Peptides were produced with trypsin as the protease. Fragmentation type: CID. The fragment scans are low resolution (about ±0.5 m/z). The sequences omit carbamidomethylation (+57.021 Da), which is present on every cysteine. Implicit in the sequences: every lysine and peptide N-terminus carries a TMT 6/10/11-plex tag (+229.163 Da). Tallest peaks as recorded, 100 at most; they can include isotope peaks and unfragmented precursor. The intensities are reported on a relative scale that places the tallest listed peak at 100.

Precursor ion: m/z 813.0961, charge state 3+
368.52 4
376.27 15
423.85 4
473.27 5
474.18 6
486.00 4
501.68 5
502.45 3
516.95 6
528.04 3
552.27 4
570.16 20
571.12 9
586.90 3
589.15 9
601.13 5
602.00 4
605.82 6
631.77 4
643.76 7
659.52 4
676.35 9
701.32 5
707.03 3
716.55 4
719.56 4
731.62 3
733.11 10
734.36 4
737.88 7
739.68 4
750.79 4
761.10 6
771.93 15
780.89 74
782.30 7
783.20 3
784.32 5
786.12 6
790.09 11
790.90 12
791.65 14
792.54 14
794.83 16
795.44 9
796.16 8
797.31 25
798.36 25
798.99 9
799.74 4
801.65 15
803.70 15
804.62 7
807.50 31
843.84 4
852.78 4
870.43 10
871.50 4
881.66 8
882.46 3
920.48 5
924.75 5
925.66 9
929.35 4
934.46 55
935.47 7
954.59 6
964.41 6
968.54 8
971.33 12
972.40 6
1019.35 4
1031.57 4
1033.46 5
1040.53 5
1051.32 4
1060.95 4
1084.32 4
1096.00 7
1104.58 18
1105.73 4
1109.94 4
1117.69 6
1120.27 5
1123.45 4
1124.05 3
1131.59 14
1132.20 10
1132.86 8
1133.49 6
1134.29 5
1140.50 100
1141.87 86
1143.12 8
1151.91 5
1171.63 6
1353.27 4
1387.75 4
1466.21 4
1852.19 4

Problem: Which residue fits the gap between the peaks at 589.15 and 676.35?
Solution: The interval measures 87.20 and matches serine (S), residue mass 87.03.

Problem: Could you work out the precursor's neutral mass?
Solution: Result 2436.266 Da; calc: (m/z − 1.00728) × 3.

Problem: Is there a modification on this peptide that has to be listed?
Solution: No modifications to list.

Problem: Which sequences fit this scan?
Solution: GGGTSSGGSSSTNSLTGSRPPK
Confidence in the match: firm

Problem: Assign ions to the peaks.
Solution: 376.27 -> y1; 473.27 -> y2; 570.16 -> y3; 589.15 -> b5; 676.35 -> b6; 733.11 -> b7; 780.89 -> y13(2+); 784.32 -> b16(2+); 790.09 -> b8; 795.44 -> y5-18; 796.16 -> y5-17; 803.70 -> b17-18(2+); 852.78 -> y15(2+); 870.43 -> y6; 871.50 -> y6 M+1; 924.75 -> y17(2+); 925.66 -> b19-18(2+) or b19-17(2+); 934.46 -> b19(2+); 964.41 -> b10; 968.54 -> y18(2+); 971.33 -> y7; 972.40 -> y7 M+1; 1051.32 -> b11; 1084.32 -> y8; 1171.63 -> y9; 1353.27 -> b14

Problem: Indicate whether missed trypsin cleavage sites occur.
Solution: None present.